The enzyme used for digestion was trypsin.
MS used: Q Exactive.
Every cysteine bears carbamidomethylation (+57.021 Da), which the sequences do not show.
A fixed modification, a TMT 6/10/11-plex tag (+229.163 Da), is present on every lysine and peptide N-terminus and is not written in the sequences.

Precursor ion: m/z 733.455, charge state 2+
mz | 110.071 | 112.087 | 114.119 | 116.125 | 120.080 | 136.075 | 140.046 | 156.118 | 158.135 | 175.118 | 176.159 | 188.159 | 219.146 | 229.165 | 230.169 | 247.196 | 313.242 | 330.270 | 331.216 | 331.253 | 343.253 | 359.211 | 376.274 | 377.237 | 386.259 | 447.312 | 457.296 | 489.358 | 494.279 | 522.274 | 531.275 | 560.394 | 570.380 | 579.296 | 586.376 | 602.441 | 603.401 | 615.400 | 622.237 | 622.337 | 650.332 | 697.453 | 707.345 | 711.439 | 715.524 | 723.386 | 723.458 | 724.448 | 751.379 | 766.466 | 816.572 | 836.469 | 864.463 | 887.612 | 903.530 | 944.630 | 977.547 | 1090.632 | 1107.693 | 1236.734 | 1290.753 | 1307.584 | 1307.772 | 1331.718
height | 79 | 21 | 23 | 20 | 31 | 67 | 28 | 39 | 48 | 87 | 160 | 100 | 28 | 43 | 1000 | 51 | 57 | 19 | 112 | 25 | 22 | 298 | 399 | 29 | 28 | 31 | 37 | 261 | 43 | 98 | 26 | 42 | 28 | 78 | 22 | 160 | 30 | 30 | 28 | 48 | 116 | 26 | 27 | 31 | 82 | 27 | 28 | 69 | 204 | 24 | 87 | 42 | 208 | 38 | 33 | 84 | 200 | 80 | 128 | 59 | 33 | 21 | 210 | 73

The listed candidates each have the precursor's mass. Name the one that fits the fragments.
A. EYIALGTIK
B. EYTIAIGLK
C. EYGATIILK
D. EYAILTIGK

Answer: C (EYGATIILK).

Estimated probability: 99%
Fragment matches: 136.075 = imm(Y), 230.169 = intact tag, 331.216 = a1, 359.211 = b1, 376.274 = y1, 489.358 = y2, 494.279 = a2, 522.274 = b2, 579.296 = b3, 602.441 = y3, 622.337 = a4, 650.332 = b4, 715.524 = y4, 723.386 = a5, 724.448 = precursor-H2O^2, 751.379 = b5, 816.572 = y5, 836.469 = a6, 864.463 = b6, 887.612 = y6, 944.630 = y7, 977.547 = b7, 1090.632 = b8, 1107.693 = y8